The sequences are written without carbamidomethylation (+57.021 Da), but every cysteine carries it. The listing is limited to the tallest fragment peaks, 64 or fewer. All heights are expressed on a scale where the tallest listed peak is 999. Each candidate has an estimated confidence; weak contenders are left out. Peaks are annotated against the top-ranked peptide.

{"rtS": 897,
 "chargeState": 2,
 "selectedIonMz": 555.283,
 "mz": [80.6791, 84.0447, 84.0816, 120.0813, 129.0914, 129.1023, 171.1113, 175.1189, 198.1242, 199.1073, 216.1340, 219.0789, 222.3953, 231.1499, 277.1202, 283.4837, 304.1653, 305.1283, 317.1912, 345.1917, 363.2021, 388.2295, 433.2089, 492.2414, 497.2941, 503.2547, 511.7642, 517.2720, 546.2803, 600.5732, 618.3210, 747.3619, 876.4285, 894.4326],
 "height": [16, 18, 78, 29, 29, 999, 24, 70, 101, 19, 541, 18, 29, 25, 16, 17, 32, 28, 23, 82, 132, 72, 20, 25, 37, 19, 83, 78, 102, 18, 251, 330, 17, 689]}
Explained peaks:
* 175.1189 = y1
* 317.1912 = y3
* 388.2295 = y4
* 517.2720 = y5
* 618.3210 = y6
* 747.3619 = y7
* 894.4326 = y8
* 511.7642 = y9++
* 216.1340 = b2
* 363.2021 = b3
* 492.2414 = b4
* 503.2547 = y9-NH3++
* 198.1242 = b2-H2O
* 199.1073 = b2-NH3
* 345.1917 = b3-H2O
* 546.2803 = p-H2O++
* 277.1202 = int(FE)
* 84.0447 = immonium E-H2O
* 84.0816 = immonium K-NH3
* 120.0813 = immonium F
ID: SKFETEAAAR
Estimated confidence: confident, 99%
Modified residues: none; Monoisotopic mass: 1108.5513 Da; Matched intensity: 68%; Cleavages seen: 8 of 9; From protein: Paramyosin (PSYICH_LOCUS13448, A0A9P0GES1); Taxon: Psylliodes chrysocephalus; Residues whose order the peaks leave open: none

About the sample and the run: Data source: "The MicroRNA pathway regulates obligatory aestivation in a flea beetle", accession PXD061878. Sample source (organism): Psylliodes chrysocephalus. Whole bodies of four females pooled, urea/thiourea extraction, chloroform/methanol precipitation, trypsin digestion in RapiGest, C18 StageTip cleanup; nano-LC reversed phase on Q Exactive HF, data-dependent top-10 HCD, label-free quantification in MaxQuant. Conditions of this sample: material: whole body, adult females (pool of 4). The protease used was trypsin. The peptide ions were fragmented by HCD.